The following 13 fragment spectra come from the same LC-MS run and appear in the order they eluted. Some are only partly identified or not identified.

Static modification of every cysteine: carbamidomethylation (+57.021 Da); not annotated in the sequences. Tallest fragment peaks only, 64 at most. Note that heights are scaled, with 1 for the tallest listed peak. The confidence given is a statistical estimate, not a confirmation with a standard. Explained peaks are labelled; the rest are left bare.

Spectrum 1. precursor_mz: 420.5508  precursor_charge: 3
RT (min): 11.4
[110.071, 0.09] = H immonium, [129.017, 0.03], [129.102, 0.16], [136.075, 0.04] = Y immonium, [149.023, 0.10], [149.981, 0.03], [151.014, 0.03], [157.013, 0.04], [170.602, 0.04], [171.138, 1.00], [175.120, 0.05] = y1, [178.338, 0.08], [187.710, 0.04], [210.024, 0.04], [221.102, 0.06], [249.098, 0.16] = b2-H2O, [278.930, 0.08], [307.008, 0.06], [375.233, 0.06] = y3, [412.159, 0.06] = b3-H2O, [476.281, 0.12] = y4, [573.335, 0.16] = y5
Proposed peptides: {"EHYEKPTTVR": "probable, 90%"}
Calculated monoisotopic mass: 1258.6306 Da; Share of listed intensity explained: 29%; Source protein: Small ribosomal subunit protein bS21 (rpsU, P66532); Organism: Vibrio cholerae; Measured neutral mass: 1258.631 Da

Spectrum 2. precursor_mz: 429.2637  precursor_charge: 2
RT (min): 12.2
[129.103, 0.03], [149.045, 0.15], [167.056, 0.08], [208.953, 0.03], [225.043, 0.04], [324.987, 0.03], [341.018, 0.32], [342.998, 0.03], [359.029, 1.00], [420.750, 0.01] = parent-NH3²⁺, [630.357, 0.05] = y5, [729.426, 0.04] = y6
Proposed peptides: {"KVENIVR": "probable, 90%"}
Calculated monoisotopic mass: 856.5131 Da; Share of listed intensity explained: 6%; Source protein: Proline--tRNA ligase (proS, Q9KTM7); Organism: Vibrio cholerae; Measured neutral mass: 856.513 Da

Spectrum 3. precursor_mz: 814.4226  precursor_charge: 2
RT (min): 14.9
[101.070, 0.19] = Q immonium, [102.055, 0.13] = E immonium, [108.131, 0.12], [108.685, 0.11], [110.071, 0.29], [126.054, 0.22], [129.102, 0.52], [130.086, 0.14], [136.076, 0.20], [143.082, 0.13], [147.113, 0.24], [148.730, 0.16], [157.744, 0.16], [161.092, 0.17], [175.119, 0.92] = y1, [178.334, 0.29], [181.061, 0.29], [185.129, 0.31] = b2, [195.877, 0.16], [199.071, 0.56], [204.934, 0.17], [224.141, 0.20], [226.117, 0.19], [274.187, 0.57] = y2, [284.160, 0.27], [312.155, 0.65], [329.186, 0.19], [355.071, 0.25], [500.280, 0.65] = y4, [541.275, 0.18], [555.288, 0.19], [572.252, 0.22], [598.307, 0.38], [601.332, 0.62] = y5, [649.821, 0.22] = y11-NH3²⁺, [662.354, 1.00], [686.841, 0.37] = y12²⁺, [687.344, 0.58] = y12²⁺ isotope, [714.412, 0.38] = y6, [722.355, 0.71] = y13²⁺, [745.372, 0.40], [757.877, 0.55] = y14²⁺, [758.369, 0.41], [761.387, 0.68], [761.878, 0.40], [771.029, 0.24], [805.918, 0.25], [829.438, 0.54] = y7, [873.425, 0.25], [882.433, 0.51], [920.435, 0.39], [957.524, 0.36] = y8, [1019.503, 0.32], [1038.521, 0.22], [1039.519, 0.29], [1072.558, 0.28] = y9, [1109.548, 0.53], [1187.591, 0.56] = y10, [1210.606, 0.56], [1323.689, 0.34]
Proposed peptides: {"LAAGQDDKDITPEVR": "probable, 90%"}
Calculated monoisotopic mass: 1626.8213 Da; Share of listed intensity explained: 37%; Source protein: Phospholipid/glycerol acyltransferase domain-containing protein (VC_A0921, Q9KL28); Organism: Vibrio cholerae; Measured neutral mass: 1626.831 Da

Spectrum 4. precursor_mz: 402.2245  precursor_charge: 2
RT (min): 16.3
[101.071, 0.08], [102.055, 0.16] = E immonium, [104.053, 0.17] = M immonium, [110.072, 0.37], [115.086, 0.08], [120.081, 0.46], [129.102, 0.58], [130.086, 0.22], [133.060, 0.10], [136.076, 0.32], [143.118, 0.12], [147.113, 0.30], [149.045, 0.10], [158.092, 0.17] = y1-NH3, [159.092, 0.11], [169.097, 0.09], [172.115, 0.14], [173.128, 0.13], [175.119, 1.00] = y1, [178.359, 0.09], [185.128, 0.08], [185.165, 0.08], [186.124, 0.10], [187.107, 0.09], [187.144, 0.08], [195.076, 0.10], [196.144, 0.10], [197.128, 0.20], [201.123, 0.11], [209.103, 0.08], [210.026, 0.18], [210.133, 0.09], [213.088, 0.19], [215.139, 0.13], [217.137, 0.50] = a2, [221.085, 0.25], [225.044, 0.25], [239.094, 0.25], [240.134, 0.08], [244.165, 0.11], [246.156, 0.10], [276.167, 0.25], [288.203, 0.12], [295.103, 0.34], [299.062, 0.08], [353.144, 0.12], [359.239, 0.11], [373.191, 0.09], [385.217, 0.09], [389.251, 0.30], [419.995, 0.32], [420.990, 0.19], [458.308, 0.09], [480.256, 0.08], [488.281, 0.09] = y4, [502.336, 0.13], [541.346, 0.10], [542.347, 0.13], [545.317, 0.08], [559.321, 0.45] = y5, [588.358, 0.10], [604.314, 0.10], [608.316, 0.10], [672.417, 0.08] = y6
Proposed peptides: {"MIAALER": "favoured, 80%", "MLEALAR": "outside chance, 15%"}
Measured neutral mass: 802.434 Da

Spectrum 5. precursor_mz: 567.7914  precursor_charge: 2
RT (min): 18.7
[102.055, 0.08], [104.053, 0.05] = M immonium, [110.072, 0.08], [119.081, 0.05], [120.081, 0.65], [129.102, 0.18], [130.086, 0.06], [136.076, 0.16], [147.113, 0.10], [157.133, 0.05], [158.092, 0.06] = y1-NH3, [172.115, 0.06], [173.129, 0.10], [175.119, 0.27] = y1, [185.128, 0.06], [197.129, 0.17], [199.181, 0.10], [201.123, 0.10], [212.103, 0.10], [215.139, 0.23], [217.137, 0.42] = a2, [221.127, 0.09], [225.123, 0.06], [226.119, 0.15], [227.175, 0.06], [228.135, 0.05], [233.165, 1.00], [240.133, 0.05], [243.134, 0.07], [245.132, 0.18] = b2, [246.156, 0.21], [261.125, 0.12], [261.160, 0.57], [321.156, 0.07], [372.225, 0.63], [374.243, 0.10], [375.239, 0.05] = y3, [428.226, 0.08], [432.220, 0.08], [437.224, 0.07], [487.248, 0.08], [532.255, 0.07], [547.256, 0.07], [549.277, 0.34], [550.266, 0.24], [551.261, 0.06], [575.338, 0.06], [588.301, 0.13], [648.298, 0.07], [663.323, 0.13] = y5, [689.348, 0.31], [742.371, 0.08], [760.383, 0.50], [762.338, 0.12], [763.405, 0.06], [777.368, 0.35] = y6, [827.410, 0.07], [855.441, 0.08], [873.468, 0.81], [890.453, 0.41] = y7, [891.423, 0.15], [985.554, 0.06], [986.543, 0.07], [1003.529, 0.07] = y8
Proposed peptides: {"MLLNCQLSR": "secure, 99%"}
Calculated monoisotopic mass: 1133.5685 Da; Share of listed intensity explained: 18%; Source protein: D-amino acid dehydrogenase (dadA, Q9KTV1); Organism: Vibrio cholerae; Measured neutral mass: 1133.568 Da

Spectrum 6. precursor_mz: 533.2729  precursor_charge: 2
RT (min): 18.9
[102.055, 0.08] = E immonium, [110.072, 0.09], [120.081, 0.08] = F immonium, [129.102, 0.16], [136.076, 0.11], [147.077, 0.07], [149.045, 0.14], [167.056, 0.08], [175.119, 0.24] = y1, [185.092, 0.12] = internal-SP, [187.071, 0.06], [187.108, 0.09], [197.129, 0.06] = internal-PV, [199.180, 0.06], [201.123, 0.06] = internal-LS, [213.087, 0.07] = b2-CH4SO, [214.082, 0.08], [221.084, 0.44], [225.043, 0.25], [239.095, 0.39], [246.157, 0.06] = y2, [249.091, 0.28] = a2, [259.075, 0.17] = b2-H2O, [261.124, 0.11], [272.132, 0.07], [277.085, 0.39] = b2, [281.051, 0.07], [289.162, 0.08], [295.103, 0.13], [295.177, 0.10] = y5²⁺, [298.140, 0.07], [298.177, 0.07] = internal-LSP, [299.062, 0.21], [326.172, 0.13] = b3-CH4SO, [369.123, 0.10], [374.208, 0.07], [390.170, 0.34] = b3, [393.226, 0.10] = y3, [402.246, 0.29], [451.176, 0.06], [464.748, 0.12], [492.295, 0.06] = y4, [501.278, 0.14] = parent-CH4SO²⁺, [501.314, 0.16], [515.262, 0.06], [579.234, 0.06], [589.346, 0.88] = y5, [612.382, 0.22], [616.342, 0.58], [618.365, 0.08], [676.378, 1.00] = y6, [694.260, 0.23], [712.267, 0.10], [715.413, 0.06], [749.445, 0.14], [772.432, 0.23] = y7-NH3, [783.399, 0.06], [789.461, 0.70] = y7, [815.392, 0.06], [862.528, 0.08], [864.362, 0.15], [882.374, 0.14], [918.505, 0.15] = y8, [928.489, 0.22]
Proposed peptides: {"M(ox)ELSPVFAR": "secure, 99%"}
Calculated monoisotopic mass: 1064.5325 Da; Share of listed intensity explained: 49%; Source protein: Helix-turn-helix domain-containing protein (VC_2149, Q9KQ55); Organism: Vibrio cholerae; Measured neutral mass: 1064.531 Da

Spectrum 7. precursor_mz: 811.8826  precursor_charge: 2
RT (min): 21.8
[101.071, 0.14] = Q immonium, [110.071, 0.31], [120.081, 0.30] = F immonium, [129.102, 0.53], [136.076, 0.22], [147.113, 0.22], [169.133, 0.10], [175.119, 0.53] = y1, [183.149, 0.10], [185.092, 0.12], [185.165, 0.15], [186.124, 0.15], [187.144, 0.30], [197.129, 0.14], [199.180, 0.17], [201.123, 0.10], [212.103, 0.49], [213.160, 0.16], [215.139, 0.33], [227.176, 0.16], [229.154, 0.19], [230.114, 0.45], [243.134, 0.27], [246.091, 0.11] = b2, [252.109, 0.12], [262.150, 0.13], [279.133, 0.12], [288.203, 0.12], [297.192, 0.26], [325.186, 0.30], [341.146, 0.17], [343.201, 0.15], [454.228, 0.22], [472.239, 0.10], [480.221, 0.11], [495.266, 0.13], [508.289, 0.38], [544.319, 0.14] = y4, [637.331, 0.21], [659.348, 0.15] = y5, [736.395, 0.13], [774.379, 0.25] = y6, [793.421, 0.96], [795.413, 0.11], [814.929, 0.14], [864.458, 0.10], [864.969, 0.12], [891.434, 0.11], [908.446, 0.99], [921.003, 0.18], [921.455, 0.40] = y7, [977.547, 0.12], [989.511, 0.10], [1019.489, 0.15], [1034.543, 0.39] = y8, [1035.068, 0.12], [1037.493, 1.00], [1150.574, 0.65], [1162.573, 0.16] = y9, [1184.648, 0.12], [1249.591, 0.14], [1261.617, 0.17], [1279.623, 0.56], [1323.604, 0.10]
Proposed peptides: {"MNSQQLFDDLQQR": "secure, 99%"}
Calculated monoisotopic mass: 1621.7519 Da; Share of listed intensity explained: 16%; Source protein: Tyrosine--tRNA ligase 1 (tyrS1, Q9KUQ0); Organism: Vibrio cholerae; Measured neutral mass: 1621.751 Da
Another precursor seems to contribute: GATIELEDGVEGYIR/2 at m/z 811.41, with b3 230.11, y2 288.20, b5 472.24, y4 508.29, y5 637.33, y6 736.40, y7 793.42, y8 908.45, y9 1037.49, y10 1150.57, y11 1279.62

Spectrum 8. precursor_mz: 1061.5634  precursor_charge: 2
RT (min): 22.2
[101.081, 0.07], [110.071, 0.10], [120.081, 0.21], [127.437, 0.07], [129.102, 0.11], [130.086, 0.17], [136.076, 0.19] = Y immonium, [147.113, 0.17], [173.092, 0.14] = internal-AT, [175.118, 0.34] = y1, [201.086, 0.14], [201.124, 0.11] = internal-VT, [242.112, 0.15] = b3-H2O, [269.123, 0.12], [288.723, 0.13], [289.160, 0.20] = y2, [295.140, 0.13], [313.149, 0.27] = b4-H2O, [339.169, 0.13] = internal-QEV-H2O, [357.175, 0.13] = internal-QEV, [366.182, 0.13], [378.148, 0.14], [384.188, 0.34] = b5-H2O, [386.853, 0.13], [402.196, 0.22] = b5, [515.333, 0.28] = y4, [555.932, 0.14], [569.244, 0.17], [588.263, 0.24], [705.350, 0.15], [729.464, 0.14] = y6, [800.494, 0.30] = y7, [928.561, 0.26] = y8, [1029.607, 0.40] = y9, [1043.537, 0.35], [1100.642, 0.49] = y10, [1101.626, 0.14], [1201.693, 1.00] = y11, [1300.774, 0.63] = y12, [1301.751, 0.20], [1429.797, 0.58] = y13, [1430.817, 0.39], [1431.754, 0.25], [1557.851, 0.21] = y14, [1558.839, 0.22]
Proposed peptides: {"SATAAYQEVTATQATLLINR": "secure, 99%"}
Calculated monoisotopic mass: 2121.1066 Da; Share of listed intensity explained: 61%; Source protein: Rhodanese domain-containing protein (VC_2654, Q9KNS7); Organism: Vibrio cholerae; Measured neutral mass: 2121.112 Da

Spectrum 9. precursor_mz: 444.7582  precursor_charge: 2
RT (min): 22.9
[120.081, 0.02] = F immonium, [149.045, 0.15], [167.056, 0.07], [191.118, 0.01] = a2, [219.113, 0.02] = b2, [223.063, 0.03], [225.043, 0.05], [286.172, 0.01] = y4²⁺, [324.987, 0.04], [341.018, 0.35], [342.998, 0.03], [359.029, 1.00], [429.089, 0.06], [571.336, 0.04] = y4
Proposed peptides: {"FAVPWLR": "uncertain, 45%", "FAVPWIR": "uncertain, 45%"}
Measured neutral mass: 887.502 Da

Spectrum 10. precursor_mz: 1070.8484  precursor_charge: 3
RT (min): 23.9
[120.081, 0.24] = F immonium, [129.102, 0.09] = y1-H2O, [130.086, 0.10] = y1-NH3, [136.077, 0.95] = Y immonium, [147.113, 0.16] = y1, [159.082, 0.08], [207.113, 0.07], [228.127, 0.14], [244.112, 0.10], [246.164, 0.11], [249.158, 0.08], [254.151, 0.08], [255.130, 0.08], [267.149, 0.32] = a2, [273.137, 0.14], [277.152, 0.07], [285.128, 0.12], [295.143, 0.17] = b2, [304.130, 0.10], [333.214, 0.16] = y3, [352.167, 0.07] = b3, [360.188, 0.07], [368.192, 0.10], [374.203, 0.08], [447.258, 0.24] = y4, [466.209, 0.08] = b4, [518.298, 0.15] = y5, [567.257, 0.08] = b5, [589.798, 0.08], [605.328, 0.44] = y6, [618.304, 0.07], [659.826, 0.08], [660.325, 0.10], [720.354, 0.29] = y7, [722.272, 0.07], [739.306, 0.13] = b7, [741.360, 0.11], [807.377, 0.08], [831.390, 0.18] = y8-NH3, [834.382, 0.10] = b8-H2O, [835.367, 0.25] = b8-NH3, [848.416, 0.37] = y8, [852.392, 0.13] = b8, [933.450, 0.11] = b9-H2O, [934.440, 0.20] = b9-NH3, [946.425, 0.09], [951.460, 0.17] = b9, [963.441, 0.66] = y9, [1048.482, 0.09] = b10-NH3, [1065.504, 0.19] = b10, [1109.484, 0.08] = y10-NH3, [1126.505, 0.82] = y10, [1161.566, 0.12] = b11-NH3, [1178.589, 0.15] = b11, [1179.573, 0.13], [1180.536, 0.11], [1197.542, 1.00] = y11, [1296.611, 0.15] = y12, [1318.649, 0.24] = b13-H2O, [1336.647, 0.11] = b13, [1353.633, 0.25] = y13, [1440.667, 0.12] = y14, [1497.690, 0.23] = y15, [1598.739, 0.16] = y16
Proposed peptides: {"FFGNTGDIVNLGTYLTGSGVAYDQDSANSVK": "secure, 99%"}
Calculated monoisotopic mass: 3209.5153 Da; Share of listed intensity explained: 80%; Source protein: Outer membrane protein OmpV (ompV, P06111); Organism: Vibrio cholerae; Measured neutral mass: 3209.523 Da

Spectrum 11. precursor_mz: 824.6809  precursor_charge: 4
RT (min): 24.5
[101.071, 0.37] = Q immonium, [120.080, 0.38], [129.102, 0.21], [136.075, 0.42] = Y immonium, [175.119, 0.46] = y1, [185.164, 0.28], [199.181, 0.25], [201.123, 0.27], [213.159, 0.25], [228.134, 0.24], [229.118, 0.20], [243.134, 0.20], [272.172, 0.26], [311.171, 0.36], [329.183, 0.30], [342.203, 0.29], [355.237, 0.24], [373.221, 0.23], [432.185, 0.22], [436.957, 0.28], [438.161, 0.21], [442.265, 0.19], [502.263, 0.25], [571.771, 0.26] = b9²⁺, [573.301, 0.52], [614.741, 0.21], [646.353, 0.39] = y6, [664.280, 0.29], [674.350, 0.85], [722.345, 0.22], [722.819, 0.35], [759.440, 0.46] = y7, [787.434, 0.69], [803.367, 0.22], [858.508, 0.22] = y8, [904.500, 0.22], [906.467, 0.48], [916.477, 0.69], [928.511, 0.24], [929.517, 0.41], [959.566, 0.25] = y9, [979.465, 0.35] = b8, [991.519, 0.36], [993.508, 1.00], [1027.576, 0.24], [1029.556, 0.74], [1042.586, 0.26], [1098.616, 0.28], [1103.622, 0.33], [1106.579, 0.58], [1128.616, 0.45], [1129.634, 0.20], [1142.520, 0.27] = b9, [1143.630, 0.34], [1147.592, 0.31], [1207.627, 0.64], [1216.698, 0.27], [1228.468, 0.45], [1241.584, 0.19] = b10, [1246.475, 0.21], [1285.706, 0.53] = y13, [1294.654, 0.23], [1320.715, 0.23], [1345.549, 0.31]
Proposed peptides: {"LHGHEEYIYVSGGIVEVQPGTATVLADTAIR": "probable, 90%"}
Calculated monoisotopic mass: 3294.6885 Da; Share of listed intensity explained: 19%; Source protein: ATP synthase epsilon chain (atpC, Q9KNH6); Organism: Vibrio cholerae; Measured neutral mass: 3294.694 Da
Another precursor seems to contribute: HSIM(ox)ENQMDGSVVLEITAETPR/3 at m/z 825.06, with y2 272.17, y3 373.22, y4 502.26, y5 573.30, y6 674.35, y7 787.43, y8 916.48, y9 1029.56, b12 1345.55

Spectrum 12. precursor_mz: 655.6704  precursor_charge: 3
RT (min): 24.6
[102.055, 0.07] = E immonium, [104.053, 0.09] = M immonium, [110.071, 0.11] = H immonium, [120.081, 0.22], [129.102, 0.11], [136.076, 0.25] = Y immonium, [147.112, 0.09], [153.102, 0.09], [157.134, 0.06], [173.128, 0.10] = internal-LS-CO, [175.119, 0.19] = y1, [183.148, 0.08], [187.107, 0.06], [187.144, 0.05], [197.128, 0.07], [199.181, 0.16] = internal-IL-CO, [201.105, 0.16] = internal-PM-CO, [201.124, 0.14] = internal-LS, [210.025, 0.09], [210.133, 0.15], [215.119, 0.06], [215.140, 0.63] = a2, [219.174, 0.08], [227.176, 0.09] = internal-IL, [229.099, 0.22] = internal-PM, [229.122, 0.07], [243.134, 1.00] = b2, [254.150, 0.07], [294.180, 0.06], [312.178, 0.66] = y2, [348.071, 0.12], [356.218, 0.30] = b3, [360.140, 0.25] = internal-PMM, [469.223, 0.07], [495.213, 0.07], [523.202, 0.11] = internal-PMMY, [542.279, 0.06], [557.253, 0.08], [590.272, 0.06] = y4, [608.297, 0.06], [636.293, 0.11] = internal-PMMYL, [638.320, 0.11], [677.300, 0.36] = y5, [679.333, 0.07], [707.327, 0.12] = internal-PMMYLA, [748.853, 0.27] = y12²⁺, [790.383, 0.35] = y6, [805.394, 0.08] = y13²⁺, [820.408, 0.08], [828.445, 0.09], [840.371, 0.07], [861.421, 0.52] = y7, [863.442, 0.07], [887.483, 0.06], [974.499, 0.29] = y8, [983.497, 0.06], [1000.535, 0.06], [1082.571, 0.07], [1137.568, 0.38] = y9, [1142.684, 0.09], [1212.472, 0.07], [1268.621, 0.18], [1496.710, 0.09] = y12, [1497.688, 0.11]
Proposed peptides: {"IEILPMMYLALSYDHR": "secure, 99%"}
Calculated monoisotopic mass: 1963.9900 Da; Share of listed intensity explained: 70%; Source protein: Dihydrolipoyllysine-residue succinyltransferase component of 2-oxoglutarate dehydrogenase complex (VC_2086, Q9KQB4); Organism: Vibrio cholerae; Measured neutral mass: 1963.989 Da

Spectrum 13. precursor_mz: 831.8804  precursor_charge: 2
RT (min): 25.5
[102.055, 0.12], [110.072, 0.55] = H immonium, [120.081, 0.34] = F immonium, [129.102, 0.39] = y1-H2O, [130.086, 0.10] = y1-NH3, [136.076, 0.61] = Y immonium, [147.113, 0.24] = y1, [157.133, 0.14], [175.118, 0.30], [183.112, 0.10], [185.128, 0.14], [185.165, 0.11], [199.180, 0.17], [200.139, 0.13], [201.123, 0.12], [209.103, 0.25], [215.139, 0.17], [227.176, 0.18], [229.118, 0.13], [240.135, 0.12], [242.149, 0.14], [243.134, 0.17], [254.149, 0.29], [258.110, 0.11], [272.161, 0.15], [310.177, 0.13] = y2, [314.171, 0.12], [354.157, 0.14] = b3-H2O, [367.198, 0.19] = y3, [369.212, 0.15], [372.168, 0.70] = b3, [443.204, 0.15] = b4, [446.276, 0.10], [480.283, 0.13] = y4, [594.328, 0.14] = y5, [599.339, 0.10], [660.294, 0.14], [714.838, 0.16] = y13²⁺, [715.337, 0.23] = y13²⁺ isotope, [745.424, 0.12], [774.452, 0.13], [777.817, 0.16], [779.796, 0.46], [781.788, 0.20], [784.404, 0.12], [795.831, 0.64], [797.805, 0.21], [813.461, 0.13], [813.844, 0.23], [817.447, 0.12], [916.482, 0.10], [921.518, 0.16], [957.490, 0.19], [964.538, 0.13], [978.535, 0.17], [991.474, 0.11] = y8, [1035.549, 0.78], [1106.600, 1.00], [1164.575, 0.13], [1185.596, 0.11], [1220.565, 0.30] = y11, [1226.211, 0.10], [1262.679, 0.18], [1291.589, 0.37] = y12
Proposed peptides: {"AYHAGGDFSYNLGYK": "secure, 99%"}
Calculated monoisotopic mass: 1661.7474 Da; Share of listed intensity explained: 35%; Source protein: Outer membrane protein OmpV (ompV, P06111); Organism: Vibrio cholerae; Measured neutral mass: 1661.746 Da

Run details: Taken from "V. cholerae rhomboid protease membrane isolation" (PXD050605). Biological source: Vibrio cholerae O1 biovar El Tor str. N16961. The sample: strain: N16961; material: membrane fraction; fraction: gel band 10. Proteins were cut into peptides with trypsin. Spectra were acquired on Orbitrap Fusion Lumos.